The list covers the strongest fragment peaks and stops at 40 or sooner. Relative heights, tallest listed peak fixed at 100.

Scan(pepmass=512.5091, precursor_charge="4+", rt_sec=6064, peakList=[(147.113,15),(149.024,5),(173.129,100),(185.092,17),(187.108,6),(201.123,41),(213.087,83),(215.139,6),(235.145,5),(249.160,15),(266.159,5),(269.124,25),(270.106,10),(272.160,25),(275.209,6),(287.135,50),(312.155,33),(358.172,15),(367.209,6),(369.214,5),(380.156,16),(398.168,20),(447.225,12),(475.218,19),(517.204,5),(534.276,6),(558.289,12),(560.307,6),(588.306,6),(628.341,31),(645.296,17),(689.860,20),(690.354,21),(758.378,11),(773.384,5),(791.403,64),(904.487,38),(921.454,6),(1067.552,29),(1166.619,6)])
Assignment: SLAPDGQPDVYLYDTHKK
How sure: confident
Other possibilities: none
Molecular formula: C92H139N23O30; Theoretical neutral mass: 2046.0058 Da; Intensity explained: 72%; Cleavages seen: 11 of 17; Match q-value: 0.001; Protein match: Tol-Pal system protein TolB (tolB, O25751); Protein positions: 247-264; Species: Helicobacter pylori; Observed mass: 2046.007 Da; Termini: one end was not made by the enzyme; Order not fixed by the main ion series: S1-L2, D5-Q7, P8-D9, D14-H16
Annotated peaks: a2 at 173.13, internal PD at 213.09, y6 at 791.40, b2 at 201.12, y7 at 904.49, internal PDV at 312.16, y5 at 628.34, y8 at 1067.55, b3 at 272.16, y11++ at 689.86, internal PDGQ at 398.17, internal PDVY at 475.22, internal PD-CO at 185.09, y1 at 147.11, internal PDG at 270.11, internal PDVYL at 588.31, y8++ at 534.28, y2 at 275.21, internal THK at 367.21, y9 at 1166.62, internal HK at 266.16, internal YDTH at 517.20, b4 at 369.21

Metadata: For digestion, trypsin was used.